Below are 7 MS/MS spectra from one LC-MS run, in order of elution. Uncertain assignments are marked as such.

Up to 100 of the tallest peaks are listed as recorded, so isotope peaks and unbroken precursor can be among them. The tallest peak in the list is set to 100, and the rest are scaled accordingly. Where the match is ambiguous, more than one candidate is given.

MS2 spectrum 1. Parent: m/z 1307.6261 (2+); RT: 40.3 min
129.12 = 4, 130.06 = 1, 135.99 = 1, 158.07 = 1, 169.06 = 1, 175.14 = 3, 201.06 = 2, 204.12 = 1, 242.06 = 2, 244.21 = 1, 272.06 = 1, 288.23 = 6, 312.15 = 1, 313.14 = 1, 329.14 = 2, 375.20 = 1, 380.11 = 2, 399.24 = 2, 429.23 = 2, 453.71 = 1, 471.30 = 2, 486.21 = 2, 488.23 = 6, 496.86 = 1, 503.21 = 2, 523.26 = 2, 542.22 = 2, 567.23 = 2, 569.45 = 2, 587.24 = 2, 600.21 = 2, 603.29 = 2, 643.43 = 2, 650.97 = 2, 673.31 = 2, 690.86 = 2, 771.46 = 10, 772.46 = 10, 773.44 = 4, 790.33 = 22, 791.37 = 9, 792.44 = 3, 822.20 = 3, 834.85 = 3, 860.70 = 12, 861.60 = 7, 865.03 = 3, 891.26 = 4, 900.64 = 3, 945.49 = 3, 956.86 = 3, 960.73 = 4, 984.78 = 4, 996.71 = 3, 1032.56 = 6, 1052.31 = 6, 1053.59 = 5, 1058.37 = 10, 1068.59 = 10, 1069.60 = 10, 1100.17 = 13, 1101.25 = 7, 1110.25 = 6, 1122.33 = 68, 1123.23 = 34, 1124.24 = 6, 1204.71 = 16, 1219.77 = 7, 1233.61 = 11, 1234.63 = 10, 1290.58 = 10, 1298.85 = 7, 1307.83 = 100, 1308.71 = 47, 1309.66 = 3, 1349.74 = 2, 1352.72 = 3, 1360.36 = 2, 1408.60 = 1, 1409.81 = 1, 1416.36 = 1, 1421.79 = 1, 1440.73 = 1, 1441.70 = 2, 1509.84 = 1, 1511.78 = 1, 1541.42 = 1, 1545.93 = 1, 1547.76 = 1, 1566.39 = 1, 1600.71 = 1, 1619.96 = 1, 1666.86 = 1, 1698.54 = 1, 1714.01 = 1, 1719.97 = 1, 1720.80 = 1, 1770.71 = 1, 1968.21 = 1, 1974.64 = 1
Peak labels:
175.14	y1
242.06	b2
329.14	b3
399.24	b4-NH3
471.30	y4-NH3
488.23	y4
603.29	y5
771.46	y7
900.64	y8
1068.59	y10
Suggested sequence: IQSSPMTVISEGEGEPAEPADNKAR via the M+1 peak
How sure: high, 90%
Next best: -
Matched intensity: 7%
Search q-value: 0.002
From protein: NHS-like protein 1 (Nhsl1, Q8CAF4)
Protein positions: 1508-1532
Precursor neutral mass: 2613.238 Da (M+1 peak)

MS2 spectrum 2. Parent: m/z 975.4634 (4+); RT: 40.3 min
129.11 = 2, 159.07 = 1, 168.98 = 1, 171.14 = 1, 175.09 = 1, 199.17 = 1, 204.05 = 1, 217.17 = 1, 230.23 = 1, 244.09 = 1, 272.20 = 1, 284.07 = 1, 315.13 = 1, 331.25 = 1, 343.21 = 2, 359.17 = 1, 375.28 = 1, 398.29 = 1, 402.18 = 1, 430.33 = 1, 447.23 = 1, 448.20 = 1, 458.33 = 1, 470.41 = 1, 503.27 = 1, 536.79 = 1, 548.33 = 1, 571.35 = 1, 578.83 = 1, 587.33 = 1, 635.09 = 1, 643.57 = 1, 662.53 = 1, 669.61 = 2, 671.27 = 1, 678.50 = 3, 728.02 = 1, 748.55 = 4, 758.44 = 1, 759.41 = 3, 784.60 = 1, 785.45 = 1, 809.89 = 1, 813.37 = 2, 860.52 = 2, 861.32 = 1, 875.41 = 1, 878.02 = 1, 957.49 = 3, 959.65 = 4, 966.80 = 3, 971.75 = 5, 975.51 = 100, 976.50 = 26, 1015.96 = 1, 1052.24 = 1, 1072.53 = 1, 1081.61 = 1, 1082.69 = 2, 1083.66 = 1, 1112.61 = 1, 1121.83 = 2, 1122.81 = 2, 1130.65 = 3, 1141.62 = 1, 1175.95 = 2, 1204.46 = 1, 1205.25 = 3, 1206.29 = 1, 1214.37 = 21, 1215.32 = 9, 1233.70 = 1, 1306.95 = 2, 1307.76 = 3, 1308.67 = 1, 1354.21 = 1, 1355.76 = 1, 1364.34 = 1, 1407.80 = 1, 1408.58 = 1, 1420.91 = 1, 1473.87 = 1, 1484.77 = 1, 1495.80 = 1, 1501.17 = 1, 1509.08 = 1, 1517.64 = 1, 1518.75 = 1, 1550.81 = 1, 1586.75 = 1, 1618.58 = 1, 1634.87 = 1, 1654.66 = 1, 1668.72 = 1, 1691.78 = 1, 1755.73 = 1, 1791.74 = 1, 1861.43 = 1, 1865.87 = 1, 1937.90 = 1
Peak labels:
129.11	y1-H2O
204.05	y2
230.23	b2
315.13	y3-H2O
402.18	b4
447.23	y4
503.27	b5
536.79	b12²⁺
548.33	y5
587.33	b13²⁺
671.27	b7
678.50	b15-H2O²⁺
758.44	b8
759.41	y7
809.89	y22³⁺
860.52	b19-H2O²⁺
957.49	b11
1072.53	b12
1081.61	y19²⁺
1121.83	y20-NH3²⁺
1214.37	y22²⁺
Suggested sequence: TKGDTPASAAGDTLSVPAPAVQHEDTIKTEC[+47.9847]PNTNEGK
How sure: moderate, 75%
Next best: -
Precursor neutral mass: 3897.824 Da

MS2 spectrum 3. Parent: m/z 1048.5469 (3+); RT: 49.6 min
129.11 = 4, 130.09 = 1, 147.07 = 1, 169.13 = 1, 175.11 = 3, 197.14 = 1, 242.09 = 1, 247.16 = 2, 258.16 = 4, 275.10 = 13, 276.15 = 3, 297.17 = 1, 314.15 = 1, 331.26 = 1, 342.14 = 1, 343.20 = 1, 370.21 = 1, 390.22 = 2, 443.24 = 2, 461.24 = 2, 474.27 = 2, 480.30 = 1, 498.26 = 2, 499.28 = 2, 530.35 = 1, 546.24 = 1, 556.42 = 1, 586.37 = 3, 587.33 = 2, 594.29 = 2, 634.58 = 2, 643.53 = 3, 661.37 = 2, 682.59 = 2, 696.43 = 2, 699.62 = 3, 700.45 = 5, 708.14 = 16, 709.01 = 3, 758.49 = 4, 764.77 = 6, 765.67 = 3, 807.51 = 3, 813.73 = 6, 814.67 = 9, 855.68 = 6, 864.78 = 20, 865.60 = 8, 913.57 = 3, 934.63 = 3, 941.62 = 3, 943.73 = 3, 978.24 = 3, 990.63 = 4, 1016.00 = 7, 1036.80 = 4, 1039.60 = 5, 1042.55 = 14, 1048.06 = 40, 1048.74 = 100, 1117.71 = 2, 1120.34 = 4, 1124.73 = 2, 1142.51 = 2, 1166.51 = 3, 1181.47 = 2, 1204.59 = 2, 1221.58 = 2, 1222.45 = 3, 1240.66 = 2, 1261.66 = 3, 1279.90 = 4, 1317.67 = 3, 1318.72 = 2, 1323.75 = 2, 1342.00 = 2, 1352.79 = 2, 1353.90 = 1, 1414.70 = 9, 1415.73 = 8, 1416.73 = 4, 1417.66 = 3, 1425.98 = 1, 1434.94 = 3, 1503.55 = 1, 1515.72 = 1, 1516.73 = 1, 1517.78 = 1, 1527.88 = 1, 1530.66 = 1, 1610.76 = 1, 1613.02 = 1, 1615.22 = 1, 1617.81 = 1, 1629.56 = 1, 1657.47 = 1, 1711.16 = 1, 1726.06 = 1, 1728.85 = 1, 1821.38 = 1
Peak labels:
175.11	y1
247.16	a2
275.10	b2
390.22	y3
443.24	b3-H2O
461.24	b3
530.35	b4-H2O
586.37	y5
643.53	b11²⁺
682.59	y6-H2O
696.43	b19³⁺
700.45	y6
708.14	y13²⁺
758.49	y14²⁺
764.77	b13²⁺
855.68	b15-H2O²⁺
864.78	b15²⁺
941.62	y8
990.63	b8
1039.60	y9-NH3
1204.59	y22²⁺
1221.58	b22²⁺
1240.66	y23²⁺
1317.67	y12
1318.72	y12 M+1
1414.70	y13
1415.73	y13 M+1
1515.72	y14
1516.73	y14 M+1
1527.88	b13
Suggested sequence: HHWSDAKKPVVLEVTPGGFDQINPVTNR via the M+2 peak
How sure: high, 90%
Next best: -
Matched intensity: 31%
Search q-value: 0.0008
From protein: DnaJ heat shock protein family (Hsp40) member C13 (Dnajc13, D4AFX7)
Protein positions: 119-146
Precursor neutral mass: 3142.619 Da (M+2 peak)

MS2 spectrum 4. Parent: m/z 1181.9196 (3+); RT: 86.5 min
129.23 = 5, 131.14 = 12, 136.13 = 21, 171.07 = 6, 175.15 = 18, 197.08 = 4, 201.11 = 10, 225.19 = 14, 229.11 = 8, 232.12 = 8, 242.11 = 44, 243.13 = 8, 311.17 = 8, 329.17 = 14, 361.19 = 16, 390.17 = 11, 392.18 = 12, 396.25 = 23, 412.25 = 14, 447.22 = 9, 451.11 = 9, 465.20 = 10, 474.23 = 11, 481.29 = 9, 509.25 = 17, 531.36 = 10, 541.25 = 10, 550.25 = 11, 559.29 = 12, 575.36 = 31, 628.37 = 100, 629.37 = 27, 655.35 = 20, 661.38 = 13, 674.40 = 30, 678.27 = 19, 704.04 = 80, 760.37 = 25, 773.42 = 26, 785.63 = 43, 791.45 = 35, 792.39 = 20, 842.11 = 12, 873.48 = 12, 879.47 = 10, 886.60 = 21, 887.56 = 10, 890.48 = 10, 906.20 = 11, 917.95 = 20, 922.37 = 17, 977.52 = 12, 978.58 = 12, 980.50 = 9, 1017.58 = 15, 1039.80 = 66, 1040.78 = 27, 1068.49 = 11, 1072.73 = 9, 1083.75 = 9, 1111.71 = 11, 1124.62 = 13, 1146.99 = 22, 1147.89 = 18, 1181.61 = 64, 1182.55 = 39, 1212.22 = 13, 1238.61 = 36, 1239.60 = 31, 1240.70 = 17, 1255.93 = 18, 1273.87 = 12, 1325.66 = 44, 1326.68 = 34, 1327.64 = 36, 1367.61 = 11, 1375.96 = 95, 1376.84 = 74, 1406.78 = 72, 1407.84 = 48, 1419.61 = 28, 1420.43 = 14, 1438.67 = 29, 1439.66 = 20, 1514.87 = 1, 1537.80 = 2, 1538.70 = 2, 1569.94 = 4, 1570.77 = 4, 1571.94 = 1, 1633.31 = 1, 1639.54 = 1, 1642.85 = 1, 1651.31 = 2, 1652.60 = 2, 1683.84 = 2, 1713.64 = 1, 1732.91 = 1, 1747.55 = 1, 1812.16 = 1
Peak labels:
136.13	imm. Y
175.15	y1
225.19	b2-NH3
232.12	y2
242.11	b2
311.17	b3-H2O
329.17	b3
412.25	b4-H2O
474.23	y4
541.25	b5-H2O
559.29	b5
575.36	y5
661.38	y17³⁺ or b13²⁺
674.40	y6
704.04	y12²⁺
773.42	y7
785.63	y13²⁺
842.11	y14²⁺
873.48	b8-NH3
886.60	y8
887.56	y8 M+1
890.48	b8
917.95	y26³⁺
977.52	b9
1017.58	y9
1039.80	y18²⁺
1072.73	y30³⁺
1083.75	y19²⁺
1212.22	y22²⁺
1255.93	y23²⁺
1327.64	y25²⁺
1375.96	y26²⁺
1406.78	y12
1407.84	y12 M+1
1419.61	y27²⁺
1569.94	y13
1570.77	y13 M+1
1732.91	b18
Suggested sequence: LQSTEFSPSGSEAGSPGLQ[+0.9840]IYPYEMLVVTNKGR
How sure: moderate, 80%
Next best: -
Precursor neutral mass: 3542.737 Da

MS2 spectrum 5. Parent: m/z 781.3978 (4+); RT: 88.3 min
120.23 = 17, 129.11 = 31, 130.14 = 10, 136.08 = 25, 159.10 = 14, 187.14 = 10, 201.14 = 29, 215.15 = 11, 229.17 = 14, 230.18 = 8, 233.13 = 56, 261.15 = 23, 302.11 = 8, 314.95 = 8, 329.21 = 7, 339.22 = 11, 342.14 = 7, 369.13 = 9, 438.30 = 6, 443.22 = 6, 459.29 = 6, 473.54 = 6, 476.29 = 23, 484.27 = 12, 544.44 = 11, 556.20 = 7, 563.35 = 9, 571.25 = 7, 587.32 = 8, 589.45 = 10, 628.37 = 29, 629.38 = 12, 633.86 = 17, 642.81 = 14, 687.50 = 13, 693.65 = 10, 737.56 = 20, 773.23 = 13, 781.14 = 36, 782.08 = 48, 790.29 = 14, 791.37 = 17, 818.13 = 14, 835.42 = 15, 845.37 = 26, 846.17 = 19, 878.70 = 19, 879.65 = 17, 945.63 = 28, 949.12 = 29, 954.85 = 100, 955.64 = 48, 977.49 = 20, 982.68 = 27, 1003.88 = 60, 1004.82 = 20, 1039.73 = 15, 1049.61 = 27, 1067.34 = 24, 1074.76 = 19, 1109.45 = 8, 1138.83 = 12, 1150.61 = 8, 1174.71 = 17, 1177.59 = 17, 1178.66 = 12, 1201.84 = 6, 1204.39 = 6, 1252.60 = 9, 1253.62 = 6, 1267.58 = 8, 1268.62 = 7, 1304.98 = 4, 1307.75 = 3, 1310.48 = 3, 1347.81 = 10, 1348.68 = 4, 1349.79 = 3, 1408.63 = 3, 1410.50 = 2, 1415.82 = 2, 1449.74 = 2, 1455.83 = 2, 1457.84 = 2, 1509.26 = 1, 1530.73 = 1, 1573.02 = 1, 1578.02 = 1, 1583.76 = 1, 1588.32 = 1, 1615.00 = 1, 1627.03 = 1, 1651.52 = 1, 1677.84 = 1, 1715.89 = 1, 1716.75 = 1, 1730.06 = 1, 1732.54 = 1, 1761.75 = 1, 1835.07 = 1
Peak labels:
129.11	y1-H2O
233.13	a2
261.15	b2
369.13	y6²⁺
459.29	y4-NH3
476.29	y4
571.25	b5-H2O
587.32	y5-H2O
589.45	y10²⁺ or b5
773.23	b13²⁺
835.42	y7
845.37	y22³⁺ or y15-NH3²⁺
954.85	y25³⁺
982.68	y17²⁺
1003.88	y26³⁺
1049.61	y9
1074.76	y19²⁺
1138.83	y20²⁺
1177.59	y10
1178.66	y10 M+1
1267.58	y22²⁺
1307.75	y23-H2O²⁺
1347.81	y12
1348.68	y12 M+1
Suggested sequence: LFNDVQEKAIEEQMVAVKDVVMEPTMK via the M+1 peak
How sure: very high, 98%
Next best: -
Matched intensity: 39%
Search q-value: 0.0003
From protein: RNA cytidine acetyltransferase (Nat10, Q8K224)
Protein positions: 905-931
Precursor neutral mass: 3121.562 Da (M+1 peak)

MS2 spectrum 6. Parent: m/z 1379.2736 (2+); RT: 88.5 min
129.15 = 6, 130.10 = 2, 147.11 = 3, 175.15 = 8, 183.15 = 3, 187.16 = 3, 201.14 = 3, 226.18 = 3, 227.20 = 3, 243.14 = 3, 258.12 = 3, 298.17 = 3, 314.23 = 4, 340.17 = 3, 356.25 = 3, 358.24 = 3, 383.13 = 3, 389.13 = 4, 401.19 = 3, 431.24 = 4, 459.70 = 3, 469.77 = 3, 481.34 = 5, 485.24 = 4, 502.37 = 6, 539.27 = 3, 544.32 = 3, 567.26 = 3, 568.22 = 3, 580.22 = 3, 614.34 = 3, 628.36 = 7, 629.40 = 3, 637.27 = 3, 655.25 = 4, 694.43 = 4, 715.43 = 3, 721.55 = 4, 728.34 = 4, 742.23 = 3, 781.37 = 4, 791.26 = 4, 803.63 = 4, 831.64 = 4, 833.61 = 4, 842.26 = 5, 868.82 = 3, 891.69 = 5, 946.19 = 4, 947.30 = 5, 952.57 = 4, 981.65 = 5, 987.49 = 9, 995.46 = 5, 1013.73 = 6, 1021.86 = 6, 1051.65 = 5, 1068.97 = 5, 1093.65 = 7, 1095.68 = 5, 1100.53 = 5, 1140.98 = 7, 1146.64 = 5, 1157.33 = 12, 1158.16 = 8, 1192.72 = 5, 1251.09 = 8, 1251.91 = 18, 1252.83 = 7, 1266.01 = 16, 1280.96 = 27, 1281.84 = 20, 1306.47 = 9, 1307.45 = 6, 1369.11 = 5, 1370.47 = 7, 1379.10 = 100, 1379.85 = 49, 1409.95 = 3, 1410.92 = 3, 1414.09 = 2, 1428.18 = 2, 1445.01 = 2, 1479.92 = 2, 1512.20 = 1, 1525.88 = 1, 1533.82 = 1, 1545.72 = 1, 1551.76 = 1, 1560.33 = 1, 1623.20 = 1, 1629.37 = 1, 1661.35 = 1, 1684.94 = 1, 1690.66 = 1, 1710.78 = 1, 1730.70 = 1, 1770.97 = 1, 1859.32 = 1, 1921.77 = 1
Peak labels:
129.15	y1-H2O
147.11	y1
356.25	y3-H2O
431.24	y4
485.24	y5-NH3
502.37	y5
614.34	y6-NH3
728.34	b6
831.64	y8
987.49	y10
1100.53	y11
1266.01	y23²⁺
1409.95	y14
1410.92	y14 M+1
Suggested sequence: ILPQYIFNSRDPIVIGVTVEAGQVK via the M+1 peak
How sure: moderate, 70%
Next best: -
Precursor neutral mass: 2756.533 Da (M+1 peak)

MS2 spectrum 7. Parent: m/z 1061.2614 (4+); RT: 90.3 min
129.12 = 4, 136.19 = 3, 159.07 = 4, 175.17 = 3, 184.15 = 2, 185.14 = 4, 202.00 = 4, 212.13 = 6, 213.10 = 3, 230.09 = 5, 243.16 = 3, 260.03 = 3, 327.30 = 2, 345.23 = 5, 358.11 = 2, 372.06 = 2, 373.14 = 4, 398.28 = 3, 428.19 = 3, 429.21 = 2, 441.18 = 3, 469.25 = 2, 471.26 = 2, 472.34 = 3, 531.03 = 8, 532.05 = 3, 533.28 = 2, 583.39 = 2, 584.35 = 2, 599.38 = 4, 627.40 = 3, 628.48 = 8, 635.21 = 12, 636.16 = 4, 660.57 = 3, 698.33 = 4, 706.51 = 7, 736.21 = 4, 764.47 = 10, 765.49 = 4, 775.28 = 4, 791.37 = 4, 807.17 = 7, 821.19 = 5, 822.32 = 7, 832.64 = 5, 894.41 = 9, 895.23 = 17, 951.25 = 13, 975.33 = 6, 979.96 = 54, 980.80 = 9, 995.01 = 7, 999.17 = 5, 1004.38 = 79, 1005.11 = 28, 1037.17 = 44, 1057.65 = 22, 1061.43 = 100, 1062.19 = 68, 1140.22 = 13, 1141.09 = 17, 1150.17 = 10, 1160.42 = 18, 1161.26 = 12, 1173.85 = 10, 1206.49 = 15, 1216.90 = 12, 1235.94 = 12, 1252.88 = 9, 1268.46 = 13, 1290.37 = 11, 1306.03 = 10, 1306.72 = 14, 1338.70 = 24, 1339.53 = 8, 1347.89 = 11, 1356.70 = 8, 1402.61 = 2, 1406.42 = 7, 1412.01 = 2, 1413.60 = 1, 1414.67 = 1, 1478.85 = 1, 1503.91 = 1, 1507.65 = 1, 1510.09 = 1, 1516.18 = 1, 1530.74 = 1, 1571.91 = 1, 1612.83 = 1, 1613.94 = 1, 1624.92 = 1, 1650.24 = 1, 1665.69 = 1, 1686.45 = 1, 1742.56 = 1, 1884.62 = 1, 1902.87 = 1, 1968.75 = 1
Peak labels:
159.07	imm. W
175.17	y1
202.00	a2
212.13	b2-H2O
230.09	b2
327.30	b3
428.19	y3
441.18	b4
531.03	y9²⁺
627.40	b5
635.21	y11²⁺
698.33	b6
764.47	y14²⁺
821.19	y15²⁺
832.64	b14²⁺
894.41	y16²⁺
951.25	y17²⁺ or a8
1037.17	precursor-H3PO4⁴⁺
1057.65	b18²⁺
1160.42	y21²⁺
1216.90	y22²⁺
1252.88	b22-H3PO4²⁺
1290.37	y23²⁺
1306.03	y34³⁺ or y35-H3PO4³⁺
1338.70	y35³⁺ or y24-H2O²⁺
1347.89	y24²⁺
1356.70	b36³⁺
1412.01	y25²⁺
Suggested sequence: NDPNWANS[+79.9663]PSKEKDFLSCDLIFLGSDAHPPLLPDRPR
How sure: moderate, 80%
Next best: NDPNWANSPS[+79.9663]KEKDFLSCDLIFLGSDAHPPLLPDRPR, very low, 10%
These differ only in where the modification sits.
From protein: Gap junction beta-5 protein (Gjb5, Q02739)
Protein positions: 227-263
Precursor neutral mass: 4241.016 Da

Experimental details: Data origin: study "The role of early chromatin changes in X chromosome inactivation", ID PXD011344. Sample organism: Mus musculus. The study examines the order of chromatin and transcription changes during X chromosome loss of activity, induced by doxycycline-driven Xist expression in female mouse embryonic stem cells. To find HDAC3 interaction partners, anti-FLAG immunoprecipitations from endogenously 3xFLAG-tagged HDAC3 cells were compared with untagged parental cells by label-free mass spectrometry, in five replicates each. Sample details: strain: TX1072 female embryonic stem cell line or derived clone; material: embryonic stem cell nuclear extract; extract: anti-FLAG immunoprecipitation, on-bead digest. The protein sample was treated with trypsin for digestion. Spectra from Orbitrap Fusion, fragmentation method HCD. MS2 resolution: low (0.5 m/z tolerance).